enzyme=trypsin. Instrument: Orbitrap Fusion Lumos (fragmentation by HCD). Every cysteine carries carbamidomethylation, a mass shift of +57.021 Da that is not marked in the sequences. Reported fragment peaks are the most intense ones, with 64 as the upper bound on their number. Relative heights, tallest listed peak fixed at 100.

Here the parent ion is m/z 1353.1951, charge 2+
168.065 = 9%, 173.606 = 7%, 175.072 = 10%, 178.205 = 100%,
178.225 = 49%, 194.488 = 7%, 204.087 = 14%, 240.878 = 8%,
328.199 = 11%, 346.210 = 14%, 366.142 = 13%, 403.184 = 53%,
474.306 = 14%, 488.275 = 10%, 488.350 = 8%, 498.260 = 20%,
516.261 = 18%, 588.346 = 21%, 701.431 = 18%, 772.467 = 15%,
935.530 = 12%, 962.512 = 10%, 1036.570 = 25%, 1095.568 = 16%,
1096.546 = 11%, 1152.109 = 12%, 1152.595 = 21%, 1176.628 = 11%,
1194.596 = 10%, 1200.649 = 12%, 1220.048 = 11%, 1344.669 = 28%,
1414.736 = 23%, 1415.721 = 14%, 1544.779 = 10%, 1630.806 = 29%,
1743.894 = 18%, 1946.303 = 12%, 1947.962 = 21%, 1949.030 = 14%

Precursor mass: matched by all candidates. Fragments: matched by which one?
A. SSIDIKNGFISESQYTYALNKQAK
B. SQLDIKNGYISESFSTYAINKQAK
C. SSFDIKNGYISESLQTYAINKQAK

Candidate A, SSIDIKNGFISESQYTYALNKQAK. Matched b and y ions: 16 for A, 7 for B and 8 for C.

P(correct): 0.99
Labelled peaks: 175.072 b2; 328.199 y3-H2O; 346.210 y3; 403.184 b4; 474.306 y4; 488.275 a5; 498.260 b5-H2O; 516.261 b5; 588.346 y5; 701.431 y6; 772.467 y7; 935.530 y8; 1036.570 y9; 1095.568 y19 2+; 1152.109 y20 2+; 1344.669 parent-NH3 2+; 1414.736 y12; 1630.806 y14; 1743.894 y15; 1947.962 y17